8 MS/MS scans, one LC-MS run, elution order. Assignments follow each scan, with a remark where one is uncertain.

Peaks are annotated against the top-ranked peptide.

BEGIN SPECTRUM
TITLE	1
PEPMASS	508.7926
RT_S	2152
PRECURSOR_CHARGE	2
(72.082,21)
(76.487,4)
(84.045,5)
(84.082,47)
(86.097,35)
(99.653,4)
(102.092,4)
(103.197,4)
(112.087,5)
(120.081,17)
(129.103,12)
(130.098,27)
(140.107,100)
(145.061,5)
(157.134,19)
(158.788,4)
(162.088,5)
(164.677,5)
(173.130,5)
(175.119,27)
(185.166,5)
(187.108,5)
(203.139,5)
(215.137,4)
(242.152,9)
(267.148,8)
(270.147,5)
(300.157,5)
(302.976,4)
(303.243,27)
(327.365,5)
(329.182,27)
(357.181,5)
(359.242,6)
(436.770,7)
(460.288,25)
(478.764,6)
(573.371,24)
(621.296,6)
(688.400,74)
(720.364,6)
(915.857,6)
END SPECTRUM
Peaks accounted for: 175.119 = y1, 359.242 = y2, 460.288 = y3, 573.371 = y4, 688.400 = y5, 145.061 = b2, 329.182 = b3, 270.147 = b5-H2O++, 86.097 = imm L/I, 112.087 = imm R-NH3
Call: SGK[+56.0262]DLTK[+56.0262]R
Estimated probability: 90%
Modifications: propionylation on K3 and propionylation on K7
Monoisotopic mass: 1015.5662 Da
Precursor mass error: +4.4 ppm
Share of listed intensity explained: 37%
Taxon: Homo sapiens

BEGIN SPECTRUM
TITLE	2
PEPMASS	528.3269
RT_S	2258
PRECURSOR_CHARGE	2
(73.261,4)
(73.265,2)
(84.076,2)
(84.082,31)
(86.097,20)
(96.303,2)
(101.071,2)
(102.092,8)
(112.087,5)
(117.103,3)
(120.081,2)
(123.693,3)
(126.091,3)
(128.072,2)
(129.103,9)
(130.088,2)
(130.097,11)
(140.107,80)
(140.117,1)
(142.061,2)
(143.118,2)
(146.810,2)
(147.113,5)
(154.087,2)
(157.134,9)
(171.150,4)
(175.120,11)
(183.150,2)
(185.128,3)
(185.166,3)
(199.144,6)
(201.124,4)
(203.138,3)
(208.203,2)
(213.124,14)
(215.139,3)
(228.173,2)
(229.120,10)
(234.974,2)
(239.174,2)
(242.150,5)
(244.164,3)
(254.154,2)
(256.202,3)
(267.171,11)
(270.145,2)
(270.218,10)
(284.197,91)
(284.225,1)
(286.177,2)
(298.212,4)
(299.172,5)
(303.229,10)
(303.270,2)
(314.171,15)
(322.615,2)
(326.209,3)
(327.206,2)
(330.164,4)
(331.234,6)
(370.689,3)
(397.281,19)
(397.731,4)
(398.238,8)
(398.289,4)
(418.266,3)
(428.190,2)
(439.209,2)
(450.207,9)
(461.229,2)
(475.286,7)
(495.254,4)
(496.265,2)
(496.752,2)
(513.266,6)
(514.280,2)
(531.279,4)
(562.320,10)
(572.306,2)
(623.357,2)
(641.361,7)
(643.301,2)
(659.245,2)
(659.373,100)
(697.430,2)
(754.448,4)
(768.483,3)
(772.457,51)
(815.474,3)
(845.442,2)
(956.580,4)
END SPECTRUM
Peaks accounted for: 147.113 = y1, 331.234 = y2, 418.266 = y3, 475.286 = y4, 562.320 = y5, 659.373 = y6, 772.457 = y7, 956.580 = y8, 284.197 = b2, 397.281 = b3, 129.103 = y1-H2O, 130.088 = y1-NH3, 641.361 = y6-H2O, 754.448 = y7-H2O, 267.171 = b2-NH3, 256.202 = a2, 270.218 = int K[+56.0262]L-CO, 298.212 = int K[+56.0262]L, 513.266 = int PSGSK[+56.0262], 84.082 = imm K-NH3, 86.097 = imm L/I
Call: VK[+56.0262]LPSGSK[+56.0262]K
Estimated probability: 90%
Modifications: propionylation on K2 and propionylation on K8
Monoisotopic mass: 1054.6386 Da
Precursor mass error: +0.6 ppm
Share of listed intensity explained: 54%
Taxon: Homo sapiens

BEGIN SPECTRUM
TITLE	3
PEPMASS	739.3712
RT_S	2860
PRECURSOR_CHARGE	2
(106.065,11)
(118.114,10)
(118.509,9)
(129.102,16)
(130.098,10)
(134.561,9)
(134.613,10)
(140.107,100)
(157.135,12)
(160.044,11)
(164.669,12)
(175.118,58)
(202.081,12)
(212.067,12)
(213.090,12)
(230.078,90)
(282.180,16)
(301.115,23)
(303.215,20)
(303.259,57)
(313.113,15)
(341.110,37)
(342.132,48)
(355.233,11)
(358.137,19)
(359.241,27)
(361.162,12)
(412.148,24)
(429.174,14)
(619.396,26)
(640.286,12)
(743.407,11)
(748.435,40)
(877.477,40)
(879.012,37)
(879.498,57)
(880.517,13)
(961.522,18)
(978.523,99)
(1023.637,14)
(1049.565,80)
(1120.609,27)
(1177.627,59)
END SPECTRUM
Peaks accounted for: 175.118 = y1, 359.241 = y2, 619.396 = y4, 748.435 = y5, 877.477 = y6, 978.523 = y7, 1049.565 = y8, 1120.609 = y9, 1177.627 = y10, 230.078 = b2, 301.115 = b3, 358.137 = b4, 429.174 = b5, 212.067 = b2-H2O, 341.110 = b4-NH3, 412.148 = b5-NH3, 202.081 = a2
Call: DNAGAATEEFIK[+56.0262]R
Estimated probability: 90%
Modifications: propionylation on K12
Monoisotopic mass: 1476.7209 Da
Precursor mass error: +4.7 ppm
Share of listed intensity explained: 55%
Taxon: Homo sapiens

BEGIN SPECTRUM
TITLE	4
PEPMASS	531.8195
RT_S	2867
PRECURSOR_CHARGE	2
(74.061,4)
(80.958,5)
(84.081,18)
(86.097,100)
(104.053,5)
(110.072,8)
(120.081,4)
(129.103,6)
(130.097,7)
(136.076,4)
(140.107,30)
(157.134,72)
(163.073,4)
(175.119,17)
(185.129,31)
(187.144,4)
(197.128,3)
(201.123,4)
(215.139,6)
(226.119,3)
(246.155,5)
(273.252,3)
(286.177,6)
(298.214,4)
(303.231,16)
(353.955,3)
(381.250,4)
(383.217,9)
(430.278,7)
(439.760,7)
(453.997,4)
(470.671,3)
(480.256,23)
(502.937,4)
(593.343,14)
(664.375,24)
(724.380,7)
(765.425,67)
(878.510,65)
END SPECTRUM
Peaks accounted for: 175.119 = y1, 246.155 = y2, 480.256 = y4, 664.375 = y5, 765.425 = y6, 383.217 = y6++, 878.510 = y7, 439.760 = y7++, 185.129 = b2, 298.214 = b3, 381.250 = b4-H2O, 157.134 = a2, 187.144 = int IT-CO, 197.128 = int IT-H2O, 215.139 = int IT, 286.177 = int TK[+56.0262], 74.061 = imm T, 86.097 = imm L/I, 120.081 = imm F
Call: AIITK[+56.0262]SFAR
Estimated probability: 90%
Modifications: propionylation on K5
Monoisotopic mass: 1061.6233 Da
Precursor mass error: +1.1 ppm
Share of listed intensity explained: 74%
Taxon: Homo sapiens

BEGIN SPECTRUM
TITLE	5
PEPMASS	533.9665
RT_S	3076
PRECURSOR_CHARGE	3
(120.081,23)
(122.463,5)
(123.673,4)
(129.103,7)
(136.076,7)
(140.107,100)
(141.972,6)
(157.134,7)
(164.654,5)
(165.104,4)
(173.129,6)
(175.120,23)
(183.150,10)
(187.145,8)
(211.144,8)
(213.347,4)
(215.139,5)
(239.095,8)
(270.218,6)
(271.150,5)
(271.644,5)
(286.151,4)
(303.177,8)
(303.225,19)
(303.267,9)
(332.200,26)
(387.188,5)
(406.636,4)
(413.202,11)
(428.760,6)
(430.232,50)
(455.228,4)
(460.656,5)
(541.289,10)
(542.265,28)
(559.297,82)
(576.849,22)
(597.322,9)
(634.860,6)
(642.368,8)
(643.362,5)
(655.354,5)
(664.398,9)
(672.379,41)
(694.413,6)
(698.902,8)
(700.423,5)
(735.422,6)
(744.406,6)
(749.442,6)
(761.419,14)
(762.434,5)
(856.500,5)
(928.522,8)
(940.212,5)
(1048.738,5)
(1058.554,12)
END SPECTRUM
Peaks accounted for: 175.120 = y1, 303.177 = y2, 559.297 = y4, 672.379 = y5, 856.500 = y6, 428.760 = y6++, 1058.554 = y8, 634.860 = y10++, 332.200 = b2, 744.406 = b6, 928.522 = b7, 286.151 = y2-NH3, 541.289 = y4-H2O, 542.265 = y4-NH3, 271.644 = y4-NH3++, 655.354 = y5-NH3, 387.188 = int SDK[+56.0262], 120.081 = imm F
Call: FK[+56.0262]PLSDK[+56.0262]IQQQR
Estimated probability: 80%

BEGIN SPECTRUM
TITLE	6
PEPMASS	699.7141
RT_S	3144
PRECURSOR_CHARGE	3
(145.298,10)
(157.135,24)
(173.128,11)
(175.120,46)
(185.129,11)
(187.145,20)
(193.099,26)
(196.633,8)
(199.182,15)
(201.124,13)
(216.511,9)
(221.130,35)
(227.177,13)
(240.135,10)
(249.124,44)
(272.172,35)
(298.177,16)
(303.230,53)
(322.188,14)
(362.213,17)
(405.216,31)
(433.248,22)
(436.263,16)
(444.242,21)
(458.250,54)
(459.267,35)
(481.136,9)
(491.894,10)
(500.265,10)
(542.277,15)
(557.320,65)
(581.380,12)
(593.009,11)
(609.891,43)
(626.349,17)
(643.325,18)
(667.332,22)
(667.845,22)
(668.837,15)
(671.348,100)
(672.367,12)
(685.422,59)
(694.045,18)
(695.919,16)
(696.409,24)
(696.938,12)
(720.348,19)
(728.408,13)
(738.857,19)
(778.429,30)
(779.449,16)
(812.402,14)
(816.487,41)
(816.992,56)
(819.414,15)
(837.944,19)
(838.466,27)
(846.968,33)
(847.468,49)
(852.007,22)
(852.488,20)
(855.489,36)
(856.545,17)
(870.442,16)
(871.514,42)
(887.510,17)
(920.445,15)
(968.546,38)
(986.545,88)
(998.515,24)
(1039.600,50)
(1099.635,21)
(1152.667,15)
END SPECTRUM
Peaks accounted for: 175.120 = y1, 272.172 = y2, 458.250 = y3, 557.320 = y4, 685.422 = y5, 871.514 = y7, 436.263 = y7++, 986.545 = y8, 1099.635 = y9, 778.429 = y13++, 846.968 = y14++, 626.349 = y15+++, 405.216 = b3, 542.277 = b4, 643.325 = b5, 870.442 = b7, 998.515 = b8, 968.546 = y8-H2O, 837.944 = y14-H2O++, 193.099 = a2, 694.045 = parent-NH3+++, 847.468 = y14++ M+1
Call: GYK[+56.0262]HTLNQIDSVKVWPR
Estimated probability: 90%
Modifications: propionylation on K3
Monoisotopic mass: 2096.1167 Da
Precursor mass error: +1.8 ppm
Share of listed intensity explained: 40%
Taxon: Bos taurus

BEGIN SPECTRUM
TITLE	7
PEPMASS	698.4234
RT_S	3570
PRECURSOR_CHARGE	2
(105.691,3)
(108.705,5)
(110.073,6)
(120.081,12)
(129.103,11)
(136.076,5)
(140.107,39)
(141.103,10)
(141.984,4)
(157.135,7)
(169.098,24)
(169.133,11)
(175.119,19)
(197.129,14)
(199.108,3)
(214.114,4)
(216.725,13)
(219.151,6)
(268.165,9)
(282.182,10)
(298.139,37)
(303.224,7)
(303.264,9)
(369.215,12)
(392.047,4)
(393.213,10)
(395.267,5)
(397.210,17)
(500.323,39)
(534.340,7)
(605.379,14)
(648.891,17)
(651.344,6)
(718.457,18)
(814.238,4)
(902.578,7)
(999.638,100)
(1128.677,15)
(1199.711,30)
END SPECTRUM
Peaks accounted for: 175.119 = y1, 534.340 = y4, 605.379 = y5, 718.457 = y6, 902.578 = y7, 999.638 = y8, 500.323 = y8++, 1128.677 = y9, 1199.711 = y10, 648.891 = y11++, 197.129 = b2, 268.165 = b3, 397.210 = b4, 169.133 = a2, 369.215 = a4, 141.103 = int PA-CO, 169.098 = int PA, 282.182 = int PK[+56.0262], 298.139 = int PAE, 395.267 = int PK[+56.0262]L, 120.081 = imm F
Call: VPAEPK[+56.0262]LAFVIR
Estimated probability: 90%
Modifications: propionylation on K6
Monoisotopic mass: 1394.8286 Da
Precursor mass error: +2.6 ppm
Share of listed intensity explained: 75%
Taxon: Homo sapiens

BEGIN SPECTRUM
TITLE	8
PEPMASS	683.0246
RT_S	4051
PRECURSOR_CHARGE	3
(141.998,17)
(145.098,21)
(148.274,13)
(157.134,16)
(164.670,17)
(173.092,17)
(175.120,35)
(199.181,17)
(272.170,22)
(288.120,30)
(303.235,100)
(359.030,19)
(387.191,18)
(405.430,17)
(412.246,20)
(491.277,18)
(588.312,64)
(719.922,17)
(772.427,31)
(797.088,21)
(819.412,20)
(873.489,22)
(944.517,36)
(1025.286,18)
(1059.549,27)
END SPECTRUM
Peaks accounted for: 175.120 = y1, 588.312 = y5, 772.427 = y6, 873.489 = y7, 944.517 = y8, 1059.549 = y9, 173.092 = b2, 288.120 = b3, 387.191 = b4, 145.098 = a2
Call: TADVIIMMLDATK[+56.0262]GEVQR
Estimated probability: 90%
Modifications: propionylation on K13
Monoisotopic mass: 2046.0489 Da
Precursor mass error: +1.5 ppm
Share of listed intensity explained: 46%
Taxon: Homo sapiens

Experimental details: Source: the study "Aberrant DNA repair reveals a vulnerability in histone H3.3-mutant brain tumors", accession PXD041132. The sample was sourced from Homo sapiens. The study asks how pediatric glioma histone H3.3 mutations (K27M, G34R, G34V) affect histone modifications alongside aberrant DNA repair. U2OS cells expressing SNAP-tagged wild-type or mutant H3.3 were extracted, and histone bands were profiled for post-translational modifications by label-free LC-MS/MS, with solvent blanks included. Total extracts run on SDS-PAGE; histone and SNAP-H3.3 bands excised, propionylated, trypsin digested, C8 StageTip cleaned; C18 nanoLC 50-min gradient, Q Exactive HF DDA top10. Recorded for this sample: run type: blank. Proteins were cut into peptides with trypsin. How were the spectra acquired? On Q Exactive HF, using HCD.